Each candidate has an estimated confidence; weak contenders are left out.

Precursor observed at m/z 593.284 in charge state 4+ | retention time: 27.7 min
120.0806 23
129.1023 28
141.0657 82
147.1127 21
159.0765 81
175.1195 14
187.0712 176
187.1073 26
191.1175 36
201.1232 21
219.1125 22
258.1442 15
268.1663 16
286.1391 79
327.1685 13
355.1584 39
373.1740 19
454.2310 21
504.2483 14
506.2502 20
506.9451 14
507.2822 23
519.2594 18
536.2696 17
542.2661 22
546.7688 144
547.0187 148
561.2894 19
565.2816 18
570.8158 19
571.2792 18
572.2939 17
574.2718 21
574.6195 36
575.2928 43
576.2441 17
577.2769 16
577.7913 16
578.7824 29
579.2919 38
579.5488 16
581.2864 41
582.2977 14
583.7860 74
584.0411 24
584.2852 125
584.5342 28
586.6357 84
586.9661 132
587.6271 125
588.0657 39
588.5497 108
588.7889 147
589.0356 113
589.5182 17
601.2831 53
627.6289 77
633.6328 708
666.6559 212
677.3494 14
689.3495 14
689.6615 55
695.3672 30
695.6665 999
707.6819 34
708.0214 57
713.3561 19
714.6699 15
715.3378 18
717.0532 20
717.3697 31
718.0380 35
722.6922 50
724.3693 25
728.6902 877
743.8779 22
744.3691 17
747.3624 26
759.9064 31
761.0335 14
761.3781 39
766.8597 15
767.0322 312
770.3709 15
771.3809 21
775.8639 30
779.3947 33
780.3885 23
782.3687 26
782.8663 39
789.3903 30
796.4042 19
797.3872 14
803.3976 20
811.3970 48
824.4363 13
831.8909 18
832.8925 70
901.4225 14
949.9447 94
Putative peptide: ADVSVPHTGENC[+57.0215]SPRMEAALTK (0.90)
Formula: C97H160N30O35S2; Bond coverage: 9 of 21; Observed mass: 2369.107 Da; Residues the ladder does not order: G9-T21
Matched peaks: y1-H2O (129.1023), y1 (147.1127), a2 (159.0765), b2 (187.0712), internal-VS (187.1073), a3 (258.1442), b3 (286.1391), b4-H2O (355.1584), b4 (373.1740), b5-H2O (454.2310), y20++++ (546.7688), y20++++ 13C (547.0187), y16+++ (601.2831), y17+++ (633.6328), y18+++ (666.6559), y19+++ (695.6665), y20+++ (728.6902), y21+++ (767.0322), y14++ (782.3687), y14++ 13C (782.8663), b8-H2O (789.3903), y15++ (832.8925), y16++ (901.4225), y17++ (949.9447)

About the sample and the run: Recorded for this sample: run type: standard. Fragmented by HCD. Material: synthetic peptides.